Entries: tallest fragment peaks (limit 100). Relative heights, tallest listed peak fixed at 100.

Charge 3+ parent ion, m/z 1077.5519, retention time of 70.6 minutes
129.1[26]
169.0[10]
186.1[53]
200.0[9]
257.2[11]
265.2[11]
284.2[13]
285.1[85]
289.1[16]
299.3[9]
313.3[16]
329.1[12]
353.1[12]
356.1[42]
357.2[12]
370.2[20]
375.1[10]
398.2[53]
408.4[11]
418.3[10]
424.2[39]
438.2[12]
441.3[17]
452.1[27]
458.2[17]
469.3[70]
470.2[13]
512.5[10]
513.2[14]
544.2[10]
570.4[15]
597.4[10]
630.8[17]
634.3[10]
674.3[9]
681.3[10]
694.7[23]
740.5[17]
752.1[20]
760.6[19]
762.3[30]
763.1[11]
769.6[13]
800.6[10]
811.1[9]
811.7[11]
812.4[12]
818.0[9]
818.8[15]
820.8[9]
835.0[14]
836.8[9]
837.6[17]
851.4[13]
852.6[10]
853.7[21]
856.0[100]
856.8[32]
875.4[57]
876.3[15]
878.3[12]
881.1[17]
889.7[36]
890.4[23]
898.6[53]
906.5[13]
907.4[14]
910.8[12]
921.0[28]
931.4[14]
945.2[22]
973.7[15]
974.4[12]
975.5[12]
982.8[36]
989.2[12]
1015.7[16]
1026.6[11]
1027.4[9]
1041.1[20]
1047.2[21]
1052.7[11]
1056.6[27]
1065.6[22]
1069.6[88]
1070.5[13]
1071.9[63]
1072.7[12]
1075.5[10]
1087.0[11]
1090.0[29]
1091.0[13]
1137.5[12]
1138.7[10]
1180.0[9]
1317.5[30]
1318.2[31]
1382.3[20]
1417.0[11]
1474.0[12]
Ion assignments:
ion	m/z
y3 +GGR	289.1
y4 +E	418.3
y7 +SKE	762.3
y8 +L	875.4
y8 2+	438.2
y9 +V	974.4
y10 +Y	1137.5
y19 2+	1090.0
y24 2+	1317.5
y27 2+ +LAK	1474.0
y27 3+	982.8
b2 +GQ	186.1
b3 +V	285.1
b4 +L	398.2
b5 +A	469.3
b6 +K	597.4
b6 2+	299.3
b15 2+	752.1
b17 2+ +FQ(+0.98)	890.4
y15-H2O 2+	856.0
b17-H2O 2+	881.1
a3	257.2
a4	370.2
a5	441.3
precursor-H2O 3+	1071.9
b5 M+1	470.2
y7 M+1	763.1
y8 M+1	876.3
y10 M+1	1138.7
Shortlist:
#1 GQVLAKPGSITPHTDFQ(+0.98)SEVYVLSKEEGGR 0.55
#2 GQVLAKPGSITPHTDFQSEVYVLSKEEGGR with an M+1 precursor 0.30
A deamidated peptide is hard to tell from a heavier isotope of the unmodified one.
Source protein: Elongation factor Tu (tuf, A0A147J9N6); Measured neutral mass: 3229.634 Da

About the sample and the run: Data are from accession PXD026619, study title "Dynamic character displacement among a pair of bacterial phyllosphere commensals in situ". The study covers Rhizobium sp. Leaf68 and Sphingomonas sp. Leaf257. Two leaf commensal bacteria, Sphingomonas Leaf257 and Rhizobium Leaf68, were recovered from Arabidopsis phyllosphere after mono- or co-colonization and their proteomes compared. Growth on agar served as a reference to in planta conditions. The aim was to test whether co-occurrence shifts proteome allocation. Protease used: trypsin. Instrument and fragmentation method: Orbitrap Fusion, HCD. Fragment tolerance: 0.5 m/z.